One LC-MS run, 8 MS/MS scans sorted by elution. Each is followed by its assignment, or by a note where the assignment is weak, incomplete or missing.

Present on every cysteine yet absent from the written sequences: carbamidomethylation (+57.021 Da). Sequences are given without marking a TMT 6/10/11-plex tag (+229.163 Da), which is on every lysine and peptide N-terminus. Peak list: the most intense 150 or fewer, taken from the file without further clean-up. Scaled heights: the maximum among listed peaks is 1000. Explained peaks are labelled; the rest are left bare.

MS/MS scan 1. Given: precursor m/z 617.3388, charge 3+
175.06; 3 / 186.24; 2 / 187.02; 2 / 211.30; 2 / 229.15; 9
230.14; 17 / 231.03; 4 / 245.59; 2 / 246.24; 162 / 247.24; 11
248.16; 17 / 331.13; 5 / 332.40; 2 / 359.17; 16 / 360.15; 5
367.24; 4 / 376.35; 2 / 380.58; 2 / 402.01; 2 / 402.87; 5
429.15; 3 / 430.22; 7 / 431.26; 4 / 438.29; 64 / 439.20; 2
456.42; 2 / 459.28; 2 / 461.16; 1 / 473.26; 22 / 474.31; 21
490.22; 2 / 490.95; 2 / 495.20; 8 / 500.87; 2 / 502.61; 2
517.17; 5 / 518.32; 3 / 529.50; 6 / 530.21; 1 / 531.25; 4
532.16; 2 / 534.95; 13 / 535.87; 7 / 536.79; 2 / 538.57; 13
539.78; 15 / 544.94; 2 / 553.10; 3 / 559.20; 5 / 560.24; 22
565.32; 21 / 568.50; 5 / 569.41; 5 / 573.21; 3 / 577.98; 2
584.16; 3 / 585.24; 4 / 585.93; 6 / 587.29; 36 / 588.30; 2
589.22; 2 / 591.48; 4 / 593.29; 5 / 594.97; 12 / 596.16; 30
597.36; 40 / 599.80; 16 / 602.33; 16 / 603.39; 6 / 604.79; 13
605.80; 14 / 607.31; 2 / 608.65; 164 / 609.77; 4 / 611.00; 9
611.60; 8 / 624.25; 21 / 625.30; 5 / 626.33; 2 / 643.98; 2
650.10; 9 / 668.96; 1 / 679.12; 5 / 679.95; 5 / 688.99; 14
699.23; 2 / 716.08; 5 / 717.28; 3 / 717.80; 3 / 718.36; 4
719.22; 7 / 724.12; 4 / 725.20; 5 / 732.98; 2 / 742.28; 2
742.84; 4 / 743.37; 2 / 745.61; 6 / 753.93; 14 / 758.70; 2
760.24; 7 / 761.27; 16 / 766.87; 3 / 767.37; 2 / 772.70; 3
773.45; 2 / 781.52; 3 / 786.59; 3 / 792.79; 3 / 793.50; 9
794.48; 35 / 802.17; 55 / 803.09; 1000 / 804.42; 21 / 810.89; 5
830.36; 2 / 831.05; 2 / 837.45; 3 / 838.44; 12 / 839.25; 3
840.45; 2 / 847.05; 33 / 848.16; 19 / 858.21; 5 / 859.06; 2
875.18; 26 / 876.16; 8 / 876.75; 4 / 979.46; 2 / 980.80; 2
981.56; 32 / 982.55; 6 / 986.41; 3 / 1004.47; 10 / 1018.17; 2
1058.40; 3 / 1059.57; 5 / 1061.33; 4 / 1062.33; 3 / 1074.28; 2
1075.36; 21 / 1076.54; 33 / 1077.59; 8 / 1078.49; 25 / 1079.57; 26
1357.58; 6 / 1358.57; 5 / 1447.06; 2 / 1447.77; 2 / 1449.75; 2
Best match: unidentified
Precursor neutral mass: 1848.995 Da

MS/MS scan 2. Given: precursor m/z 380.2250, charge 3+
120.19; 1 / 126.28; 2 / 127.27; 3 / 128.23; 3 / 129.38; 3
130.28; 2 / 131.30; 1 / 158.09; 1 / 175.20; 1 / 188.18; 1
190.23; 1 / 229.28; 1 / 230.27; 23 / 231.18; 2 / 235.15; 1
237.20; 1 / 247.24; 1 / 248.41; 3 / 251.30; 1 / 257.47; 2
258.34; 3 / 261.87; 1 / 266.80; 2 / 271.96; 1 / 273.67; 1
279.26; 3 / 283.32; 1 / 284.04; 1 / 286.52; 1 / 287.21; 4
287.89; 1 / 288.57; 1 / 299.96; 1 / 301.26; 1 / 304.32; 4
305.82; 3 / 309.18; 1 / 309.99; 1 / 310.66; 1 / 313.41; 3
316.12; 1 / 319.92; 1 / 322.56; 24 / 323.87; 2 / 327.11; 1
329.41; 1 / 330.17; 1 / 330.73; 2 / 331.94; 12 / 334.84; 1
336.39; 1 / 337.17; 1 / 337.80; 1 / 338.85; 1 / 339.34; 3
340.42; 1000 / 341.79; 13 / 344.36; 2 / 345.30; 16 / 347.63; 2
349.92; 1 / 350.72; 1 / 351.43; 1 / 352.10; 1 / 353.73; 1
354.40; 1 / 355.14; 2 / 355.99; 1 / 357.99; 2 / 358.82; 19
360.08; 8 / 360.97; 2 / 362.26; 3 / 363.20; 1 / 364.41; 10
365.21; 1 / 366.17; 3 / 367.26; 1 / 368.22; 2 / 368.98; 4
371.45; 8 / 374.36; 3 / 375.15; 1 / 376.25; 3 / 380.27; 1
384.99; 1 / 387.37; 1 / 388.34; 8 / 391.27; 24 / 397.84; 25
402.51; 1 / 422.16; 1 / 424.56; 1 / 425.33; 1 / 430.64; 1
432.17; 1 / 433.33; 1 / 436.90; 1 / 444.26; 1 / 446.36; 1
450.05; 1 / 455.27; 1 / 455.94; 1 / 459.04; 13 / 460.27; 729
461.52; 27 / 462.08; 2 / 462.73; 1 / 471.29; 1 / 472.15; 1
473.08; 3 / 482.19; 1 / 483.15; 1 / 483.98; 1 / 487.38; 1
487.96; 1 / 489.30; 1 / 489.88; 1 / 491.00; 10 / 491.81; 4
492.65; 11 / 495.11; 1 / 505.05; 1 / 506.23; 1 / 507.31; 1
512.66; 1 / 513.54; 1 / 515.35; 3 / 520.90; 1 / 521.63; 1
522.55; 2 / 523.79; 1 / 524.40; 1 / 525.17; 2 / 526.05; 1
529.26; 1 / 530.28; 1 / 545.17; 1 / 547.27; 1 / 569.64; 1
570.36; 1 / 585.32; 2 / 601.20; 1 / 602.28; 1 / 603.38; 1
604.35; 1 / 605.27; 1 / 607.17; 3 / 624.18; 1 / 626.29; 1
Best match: unidentified
Precursor neutral mass: 1137.653 Da

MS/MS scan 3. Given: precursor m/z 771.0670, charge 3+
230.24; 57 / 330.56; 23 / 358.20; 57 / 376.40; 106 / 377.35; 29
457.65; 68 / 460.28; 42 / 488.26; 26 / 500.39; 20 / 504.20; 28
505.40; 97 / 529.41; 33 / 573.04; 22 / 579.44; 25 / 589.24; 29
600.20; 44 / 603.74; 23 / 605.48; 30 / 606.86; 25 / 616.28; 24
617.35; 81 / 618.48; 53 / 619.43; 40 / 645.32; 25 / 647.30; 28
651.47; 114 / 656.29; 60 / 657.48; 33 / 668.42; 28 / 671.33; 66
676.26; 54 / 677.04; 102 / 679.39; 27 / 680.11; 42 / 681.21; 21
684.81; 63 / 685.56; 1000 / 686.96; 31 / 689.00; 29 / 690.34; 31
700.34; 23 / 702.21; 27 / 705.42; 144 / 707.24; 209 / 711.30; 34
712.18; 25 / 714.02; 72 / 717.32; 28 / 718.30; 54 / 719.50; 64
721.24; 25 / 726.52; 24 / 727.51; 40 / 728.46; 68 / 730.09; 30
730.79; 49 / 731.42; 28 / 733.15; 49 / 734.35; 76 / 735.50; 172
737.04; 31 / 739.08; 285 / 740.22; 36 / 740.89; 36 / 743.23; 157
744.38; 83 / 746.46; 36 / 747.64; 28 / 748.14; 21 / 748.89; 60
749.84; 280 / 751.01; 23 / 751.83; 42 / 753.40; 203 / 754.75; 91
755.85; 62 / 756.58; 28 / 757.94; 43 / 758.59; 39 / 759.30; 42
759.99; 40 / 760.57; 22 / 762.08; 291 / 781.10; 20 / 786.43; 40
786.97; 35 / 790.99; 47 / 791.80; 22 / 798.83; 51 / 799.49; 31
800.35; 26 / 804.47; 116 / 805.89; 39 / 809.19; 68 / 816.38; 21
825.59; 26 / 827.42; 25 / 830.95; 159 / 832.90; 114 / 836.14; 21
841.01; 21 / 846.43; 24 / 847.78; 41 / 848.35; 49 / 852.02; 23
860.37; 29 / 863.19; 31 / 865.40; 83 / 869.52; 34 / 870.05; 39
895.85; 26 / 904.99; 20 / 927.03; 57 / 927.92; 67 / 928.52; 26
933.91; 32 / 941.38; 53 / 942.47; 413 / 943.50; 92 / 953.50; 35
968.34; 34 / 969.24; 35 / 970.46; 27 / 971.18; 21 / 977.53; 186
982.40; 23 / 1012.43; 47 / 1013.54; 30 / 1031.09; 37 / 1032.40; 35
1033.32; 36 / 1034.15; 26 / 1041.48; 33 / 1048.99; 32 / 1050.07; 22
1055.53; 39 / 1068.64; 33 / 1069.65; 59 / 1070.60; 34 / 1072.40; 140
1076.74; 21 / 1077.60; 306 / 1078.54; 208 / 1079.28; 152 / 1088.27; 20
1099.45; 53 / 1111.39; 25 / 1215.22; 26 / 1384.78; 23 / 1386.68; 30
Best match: no confident match
Precursor neutral mass: 2310.179 Da

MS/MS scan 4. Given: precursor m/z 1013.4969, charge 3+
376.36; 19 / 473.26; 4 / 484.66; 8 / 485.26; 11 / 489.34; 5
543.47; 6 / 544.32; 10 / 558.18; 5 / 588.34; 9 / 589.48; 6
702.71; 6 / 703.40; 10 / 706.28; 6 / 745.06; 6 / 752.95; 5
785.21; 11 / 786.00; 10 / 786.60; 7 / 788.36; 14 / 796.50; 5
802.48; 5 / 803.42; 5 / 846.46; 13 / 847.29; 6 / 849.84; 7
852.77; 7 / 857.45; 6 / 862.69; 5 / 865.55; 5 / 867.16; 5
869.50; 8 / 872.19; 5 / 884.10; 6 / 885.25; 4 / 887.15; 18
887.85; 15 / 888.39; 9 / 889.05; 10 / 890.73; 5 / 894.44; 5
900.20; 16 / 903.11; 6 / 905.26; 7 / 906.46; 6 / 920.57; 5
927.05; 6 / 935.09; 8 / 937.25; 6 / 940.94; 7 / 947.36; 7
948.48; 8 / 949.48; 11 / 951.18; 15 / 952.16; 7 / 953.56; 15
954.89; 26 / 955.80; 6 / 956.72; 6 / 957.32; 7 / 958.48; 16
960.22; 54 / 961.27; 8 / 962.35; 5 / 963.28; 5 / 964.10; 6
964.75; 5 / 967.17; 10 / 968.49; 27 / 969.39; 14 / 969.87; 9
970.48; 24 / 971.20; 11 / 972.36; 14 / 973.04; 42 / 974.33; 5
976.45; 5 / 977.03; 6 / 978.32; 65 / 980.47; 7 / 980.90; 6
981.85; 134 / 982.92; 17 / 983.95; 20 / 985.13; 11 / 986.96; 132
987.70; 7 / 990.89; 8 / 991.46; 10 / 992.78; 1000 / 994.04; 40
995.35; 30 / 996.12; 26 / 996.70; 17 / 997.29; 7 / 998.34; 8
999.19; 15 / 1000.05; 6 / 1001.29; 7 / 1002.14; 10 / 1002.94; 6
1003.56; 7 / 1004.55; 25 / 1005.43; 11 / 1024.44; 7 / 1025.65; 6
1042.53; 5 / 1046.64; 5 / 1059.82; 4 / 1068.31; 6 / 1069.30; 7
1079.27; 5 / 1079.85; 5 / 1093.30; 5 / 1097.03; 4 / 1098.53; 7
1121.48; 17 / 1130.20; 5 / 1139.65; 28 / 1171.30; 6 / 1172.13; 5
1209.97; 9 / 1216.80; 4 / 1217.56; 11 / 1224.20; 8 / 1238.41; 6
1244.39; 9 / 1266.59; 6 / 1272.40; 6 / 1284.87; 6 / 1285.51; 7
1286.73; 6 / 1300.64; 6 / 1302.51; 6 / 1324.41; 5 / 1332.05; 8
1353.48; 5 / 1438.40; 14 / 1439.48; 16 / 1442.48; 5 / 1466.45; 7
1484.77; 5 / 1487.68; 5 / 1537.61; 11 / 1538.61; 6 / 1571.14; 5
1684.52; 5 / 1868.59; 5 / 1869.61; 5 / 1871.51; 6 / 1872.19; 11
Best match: not identified
Precursor neutral mass: 3037.469 Da

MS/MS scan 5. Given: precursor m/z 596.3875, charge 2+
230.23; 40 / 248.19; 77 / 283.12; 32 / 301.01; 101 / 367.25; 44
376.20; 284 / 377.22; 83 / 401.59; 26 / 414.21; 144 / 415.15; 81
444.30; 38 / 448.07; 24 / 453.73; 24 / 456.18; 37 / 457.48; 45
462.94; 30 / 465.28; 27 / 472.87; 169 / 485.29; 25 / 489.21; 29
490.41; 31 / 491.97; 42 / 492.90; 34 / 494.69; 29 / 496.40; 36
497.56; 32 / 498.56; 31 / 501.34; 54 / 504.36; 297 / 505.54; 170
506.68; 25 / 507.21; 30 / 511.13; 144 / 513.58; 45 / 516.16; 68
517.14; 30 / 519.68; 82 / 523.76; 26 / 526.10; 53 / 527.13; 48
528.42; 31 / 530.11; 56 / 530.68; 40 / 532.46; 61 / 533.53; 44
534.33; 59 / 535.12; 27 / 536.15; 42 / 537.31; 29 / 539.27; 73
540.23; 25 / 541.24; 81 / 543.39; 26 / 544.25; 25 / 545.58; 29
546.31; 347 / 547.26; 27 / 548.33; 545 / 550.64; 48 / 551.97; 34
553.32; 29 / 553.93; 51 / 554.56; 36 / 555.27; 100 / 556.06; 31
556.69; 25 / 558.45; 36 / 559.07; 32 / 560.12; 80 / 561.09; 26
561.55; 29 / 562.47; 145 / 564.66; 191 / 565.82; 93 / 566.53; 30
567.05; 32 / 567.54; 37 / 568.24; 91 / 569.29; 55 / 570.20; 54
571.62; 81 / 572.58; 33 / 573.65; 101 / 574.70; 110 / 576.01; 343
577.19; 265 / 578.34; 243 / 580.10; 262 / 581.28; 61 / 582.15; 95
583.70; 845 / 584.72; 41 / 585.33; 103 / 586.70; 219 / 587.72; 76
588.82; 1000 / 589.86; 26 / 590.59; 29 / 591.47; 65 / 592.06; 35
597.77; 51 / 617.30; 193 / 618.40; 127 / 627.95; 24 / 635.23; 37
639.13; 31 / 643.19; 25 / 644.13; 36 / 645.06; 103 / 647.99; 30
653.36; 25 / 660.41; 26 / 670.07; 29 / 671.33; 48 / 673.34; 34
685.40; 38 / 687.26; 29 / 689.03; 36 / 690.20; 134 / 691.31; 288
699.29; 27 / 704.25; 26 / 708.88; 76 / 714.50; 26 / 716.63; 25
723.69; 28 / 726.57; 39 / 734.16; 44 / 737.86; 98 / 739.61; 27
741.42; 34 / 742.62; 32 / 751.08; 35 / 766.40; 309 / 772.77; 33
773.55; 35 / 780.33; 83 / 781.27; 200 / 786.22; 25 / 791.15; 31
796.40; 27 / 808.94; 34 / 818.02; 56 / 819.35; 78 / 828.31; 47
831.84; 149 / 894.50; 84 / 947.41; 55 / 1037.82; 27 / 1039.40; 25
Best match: no peptide assigned
Precursor neutral mass: 1190.760 Da

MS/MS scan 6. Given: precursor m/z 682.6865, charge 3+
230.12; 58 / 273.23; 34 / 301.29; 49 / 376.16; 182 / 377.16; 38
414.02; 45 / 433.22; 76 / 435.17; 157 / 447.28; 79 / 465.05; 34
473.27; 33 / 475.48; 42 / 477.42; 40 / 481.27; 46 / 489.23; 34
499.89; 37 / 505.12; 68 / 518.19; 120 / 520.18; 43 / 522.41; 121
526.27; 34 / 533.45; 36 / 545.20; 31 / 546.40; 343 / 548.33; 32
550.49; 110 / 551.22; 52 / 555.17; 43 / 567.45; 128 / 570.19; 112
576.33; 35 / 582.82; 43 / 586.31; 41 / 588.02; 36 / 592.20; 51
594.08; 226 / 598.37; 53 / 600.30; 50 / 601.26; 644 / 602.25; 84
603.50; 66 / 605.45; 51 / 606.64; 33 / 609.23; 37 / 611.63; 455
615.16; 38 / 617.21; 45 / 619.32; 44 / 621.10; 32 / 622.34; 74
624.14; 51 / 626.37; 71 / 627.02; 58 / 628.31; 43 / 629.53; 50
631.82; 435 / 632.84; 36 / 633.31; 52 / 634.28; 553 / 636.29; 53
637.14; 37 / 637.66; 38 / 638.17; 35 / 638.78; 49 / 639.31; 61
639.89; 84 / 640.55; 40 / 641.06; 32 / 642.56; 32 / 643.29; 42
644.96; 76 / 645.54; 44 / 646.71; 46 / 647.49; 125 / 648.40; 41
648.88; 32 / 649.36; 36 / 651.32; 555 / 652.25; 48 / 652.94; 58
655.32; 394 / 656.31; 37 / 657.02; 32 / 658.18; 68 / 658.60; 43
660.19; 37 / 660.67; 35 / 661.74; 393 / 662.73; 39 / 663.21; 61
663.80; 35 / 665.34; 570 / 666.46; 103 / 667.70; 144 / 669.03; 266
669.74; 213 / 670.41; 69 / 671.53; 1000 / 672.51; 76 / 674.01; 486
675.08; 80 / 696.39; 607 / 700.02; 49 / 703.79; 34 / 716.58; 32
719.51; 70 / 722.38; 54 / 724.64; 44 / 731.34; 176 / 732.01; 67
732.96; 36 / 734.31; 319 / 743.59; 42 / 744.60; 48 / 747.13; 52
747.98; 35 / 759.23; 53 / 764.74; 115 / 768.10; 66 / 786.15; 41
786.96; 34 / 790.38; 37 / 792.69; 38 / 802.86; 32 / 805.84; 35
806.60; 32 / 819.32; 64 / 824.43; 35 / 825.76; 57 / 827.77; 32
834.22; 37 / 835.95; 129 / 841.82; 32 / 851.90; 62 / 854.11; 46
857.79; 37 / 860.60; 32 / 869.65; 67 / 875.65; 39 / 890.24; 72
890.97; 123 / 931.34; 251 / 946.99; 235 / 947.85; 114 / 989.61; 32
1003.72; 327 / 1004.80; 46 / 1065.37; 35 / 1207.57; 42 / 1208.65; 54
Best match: none found
Precursor neutral mass: 2045.038 Da

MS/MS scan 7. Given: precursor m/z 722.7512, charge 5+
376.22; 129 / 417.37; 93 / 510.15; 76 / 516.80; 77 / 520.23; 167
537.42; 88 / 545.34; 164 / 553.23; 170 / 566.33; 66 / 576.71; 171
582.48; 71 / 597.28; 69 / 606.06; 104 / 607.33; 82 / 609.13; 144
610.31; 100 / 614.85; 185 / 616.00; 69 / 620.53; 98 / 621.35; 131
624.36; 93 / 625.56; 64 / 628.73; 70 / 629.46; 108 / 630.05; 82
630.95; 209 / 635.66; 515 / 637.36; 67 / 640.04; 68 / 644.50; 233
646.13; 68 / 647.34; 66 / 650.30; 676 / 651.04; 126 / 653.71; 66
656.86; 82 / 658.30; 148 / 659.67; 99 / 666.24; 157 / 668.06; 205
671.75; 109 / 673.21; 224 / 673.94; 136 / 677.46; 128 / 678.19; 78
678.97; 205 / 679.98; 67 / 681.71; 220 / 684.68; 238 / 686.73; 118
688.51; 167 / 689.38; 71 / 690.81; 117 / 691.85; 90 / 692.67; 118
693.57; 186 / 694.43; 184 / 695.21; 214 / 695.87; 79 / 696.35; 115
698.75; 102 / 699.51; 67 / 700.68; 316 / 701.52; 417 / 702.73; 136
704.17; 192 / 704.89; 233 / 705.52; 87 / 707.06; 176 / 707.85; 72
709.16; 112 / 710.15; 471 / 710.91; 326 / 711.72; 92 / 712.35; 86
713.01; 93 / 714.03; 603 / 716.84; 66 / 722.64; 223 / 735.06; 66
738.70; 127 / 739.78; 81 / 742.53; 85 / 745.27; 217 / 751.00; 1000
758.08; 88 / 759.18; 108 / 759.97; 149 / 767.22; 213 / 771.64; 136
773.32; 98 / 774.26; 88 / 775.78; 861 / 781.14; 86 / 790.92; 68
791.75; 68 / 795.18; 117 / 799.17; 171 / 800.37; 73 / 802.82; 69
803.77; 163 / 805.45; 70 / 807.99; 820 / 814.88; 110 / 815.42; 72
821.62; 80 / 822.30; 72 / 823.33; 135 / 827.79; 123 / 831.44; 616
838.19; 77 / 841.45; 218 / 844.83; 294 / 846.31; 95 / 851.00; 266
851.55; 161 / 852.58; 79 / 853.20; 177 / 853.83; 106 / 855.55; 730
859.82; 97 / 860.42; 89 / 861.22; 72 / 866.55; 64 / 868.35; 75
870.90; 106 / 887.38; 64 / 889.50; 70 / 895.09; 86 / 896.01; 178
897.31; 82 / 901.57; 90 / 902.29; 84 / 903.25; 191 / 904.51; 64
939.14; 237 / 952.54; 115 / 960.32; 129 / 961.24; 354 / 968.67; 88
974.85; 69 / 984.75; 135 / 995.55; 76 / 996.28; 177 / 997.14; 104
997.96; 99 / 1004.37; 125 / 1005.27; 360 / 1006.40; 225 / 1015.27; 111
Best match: none found
Precursor neutral mass: 3608.720 Da

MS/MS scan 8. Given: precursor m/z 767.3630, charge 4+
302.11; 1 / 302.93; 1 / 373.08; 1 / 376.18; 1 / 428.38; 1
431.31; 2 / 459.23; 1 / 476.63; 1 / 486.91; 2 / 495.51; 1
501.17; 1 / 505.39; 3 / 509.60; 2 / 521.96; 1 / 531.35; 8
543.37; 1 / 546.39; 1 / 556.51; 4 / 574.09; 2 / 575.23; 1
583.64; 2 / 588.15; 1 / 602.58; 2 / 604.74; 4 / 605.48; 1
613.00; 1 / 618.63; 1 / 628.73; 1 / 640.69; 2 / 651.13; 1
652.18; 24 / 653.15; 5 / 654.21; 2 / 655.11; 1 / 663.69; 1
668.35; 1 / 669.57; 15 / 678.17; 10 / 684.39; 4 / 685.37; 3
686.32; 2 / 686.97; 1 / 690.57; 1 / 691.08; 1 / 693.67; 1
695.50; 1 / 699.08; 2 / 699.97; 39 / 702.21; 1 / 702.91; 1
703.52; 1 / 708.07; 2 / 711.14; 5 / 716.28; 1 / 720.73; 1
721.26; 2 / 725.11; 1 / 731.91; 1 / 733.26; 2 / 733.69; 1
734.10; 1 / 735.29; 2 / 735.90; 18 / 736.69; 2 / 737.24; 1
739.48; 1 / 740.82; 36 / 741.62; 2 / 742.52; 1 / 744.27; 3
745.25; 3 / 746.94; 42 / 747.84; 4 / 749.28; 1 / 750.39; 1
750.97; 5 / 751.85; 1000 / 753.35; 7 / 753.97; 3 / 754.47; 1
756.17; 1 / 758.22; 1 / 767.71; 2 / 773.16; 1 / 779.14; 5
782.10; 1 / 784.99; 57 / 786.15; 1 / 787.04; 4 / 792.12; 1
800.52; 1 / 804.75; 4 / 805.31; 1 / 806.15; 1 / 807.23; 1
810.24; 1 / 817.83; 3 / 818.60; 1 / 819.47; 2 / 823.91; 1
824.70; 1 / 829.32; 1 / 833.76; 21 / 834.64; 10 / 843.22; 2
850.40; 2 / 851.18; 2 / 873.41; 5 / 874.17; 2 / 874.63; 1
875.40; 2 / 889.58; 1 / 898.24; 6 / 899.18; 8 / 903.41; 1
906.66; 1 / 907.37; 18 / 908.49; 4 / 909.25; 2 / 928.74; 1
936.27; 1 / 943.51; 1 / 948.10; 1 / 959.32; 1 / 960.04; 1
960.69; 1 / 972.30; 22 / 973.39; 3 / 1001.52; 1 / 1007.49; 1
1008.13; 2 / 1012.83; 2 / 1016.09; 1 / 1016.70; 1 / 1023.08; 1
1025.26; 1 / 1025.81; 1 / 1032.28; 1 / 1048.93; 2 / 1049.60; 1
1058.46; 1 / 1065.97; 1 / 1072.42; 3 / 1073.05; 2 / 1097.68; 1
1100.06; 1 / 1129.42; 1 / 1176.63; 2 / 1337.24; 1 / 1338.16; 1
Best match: unassigned
Precursor neutral mass: 3065.423 Da

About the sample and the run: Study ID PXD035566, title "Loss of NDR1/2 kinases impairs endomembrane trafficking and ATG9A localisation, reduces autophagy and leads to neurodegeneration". Organism: Mus musculus. Recorded for this sample: strain: C57BL/6J background; material: hippocampus; time: postnatal day 20; extract: total proteome (phospho-enrichment flow-through), high-pH reversed-phase fraction; tmt mix: 5 control and 5 Ndr1/2 double knockout hippocampi; fraction: high-pH fraction 4. Digested with trypsin. Precursors were fragmented using CID; instrument: Orbitrap Eclipse. Low-resolution MS/MS; allow 0.5 m/z on fragment masses.